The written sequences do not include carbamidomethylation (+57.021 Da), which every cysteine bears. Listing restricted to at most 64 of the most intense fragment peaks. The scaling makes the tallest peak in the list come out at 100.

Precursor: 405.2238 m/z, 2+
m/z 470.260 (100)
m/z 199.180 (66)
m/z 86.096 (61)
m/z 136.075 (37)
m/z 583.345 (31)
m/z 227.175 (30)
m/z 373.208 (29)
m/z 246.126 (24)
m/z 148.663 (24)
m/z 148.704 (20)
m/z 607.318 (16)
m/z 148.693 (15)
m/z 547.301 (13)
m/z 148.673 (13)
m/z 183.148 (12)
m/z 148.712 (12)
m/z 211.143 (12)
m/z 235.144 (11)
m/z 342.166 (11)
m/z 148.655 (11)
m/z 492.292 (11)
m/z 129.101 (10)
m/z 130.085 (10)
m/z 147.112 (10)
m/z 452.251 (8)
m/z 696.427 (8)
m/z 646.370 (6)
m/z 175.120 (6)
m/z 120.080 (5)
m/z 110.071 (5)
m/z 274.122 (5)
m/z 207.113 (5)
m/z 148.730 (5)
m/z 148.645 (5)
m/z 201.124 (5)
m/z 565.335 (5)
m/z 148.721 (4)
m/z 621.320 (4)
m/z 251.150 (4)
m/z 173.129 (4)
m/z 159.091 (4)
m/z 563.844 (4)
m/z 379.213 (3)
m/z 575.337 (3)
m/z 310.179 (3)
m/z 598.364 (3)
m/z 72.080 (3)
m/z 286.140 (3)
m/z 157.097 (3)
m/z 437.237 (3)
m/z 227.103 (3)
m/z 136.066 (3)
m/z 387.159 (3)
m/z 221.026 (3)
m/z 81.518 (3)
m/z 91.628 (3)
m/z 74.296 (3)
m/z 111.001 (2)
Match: EPIPEPK (confidence 0.80)
Interpreted peaks:
m/z 470.260 (100) "y4"
m/z 199.180 (66) "unassigned"
m/z 86.096 (61) "Imm-L/I"
m/z 136.075 (37) "unassigned"
m/z 583.345 (31) "y5"
m/z 227.175 (30) "unassigned"
m/z 373.208 (29) "y3"
m/z 246.126 (24) "unassigned"
m/z 148.663 (24) "unassigned"
m/z 148.704 (20) "unassigned"
m/z 607.318 (16) "unassigned"
m/z 148.693 (15) "unassigned"
m/z 547.301 (13) "unassigned"
m/z 148.673 (13) "unassigned"
m/z 183.148 (12) "unassigned"
m/z 148.712 (12) "unassigned"
m/z 211.143 (12) "unassigned"
m/z 235.144 (11) "unassigned"
m/z 342.166 (11) "unassigned"
m/z 148.655 (11) "unassigned"
m/z 492.292 (11) "unassigned"
m/z 129.101 (10) "y1-H2O"
m/z 130.085 (10) "y1-NH3"
m/z 147.112 (10) "y1"
m/z 452.251 (8) "y4-H2O"
m/z 696.427 (8) "unassigned"
m/z 646.370 (6) "unassigned"
m/z 175.120 (6) "unassigned"
m/z 120.080 (5) "unassigned"
m/z 110.071 (5) "unassigned"
m/z 274.122 (5) "unassigned"
m/z 207.113 (5) "unassigned"
m/z 148.730 (5) "unassigned"
m/z 148.645 (5) "unassigned"
m/z 201.124 (5) "unassigned"
m/z 565.335 (5) "y5-H2O"
m/z 148.721 (4) "unassigned"
m/z 621.320 (4) "unassigned"
m/z 251.150 (4) "unassigned"
m/z 173.129 (4) "unassigned"
m/z 159.091 (4) "unassigned"
m/z 563.844 (4) "unassigned"
m/z 379.213 (3) "unassigned"
m/z 575.337 (3) "unassigned"
m/z 310.179 (3) "unassigned"
m/z 598.364 (3) "unassigned"
m/z 72.080 (3) "unassigned"
m/z 286.140 (3) "unassigned"
m/z 157.097 (3) "unassigned"
m/z 437.237 (3) "b4"
m/z 227.103 (3) "b2"
m/z 136.066 (3) "unassigned"
m/z 387.159 (3) "unassigned"
m/z 221.026 (3) "unassigned"
m/z 81.518 (3) "unassigned"
m/z 91.628 (3) "unassigned"
m/z 74.296 (3) "unassigned"
m/z 111.001 (2) "unassigned"

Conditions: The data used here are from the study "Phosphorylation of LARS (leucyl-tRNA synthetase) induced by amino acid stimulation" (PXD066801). The sample analysed here came from Homo sapiens. Sample conditions: strain: HEK293T; material: cells; genotype: overexpression of FLAG-tagged LARS; extract: anti-FLAG affinity purification, in-gel digest of LARS band. The proteins had been digested by trypsin. Data were collected on Orbitrap Eclipse.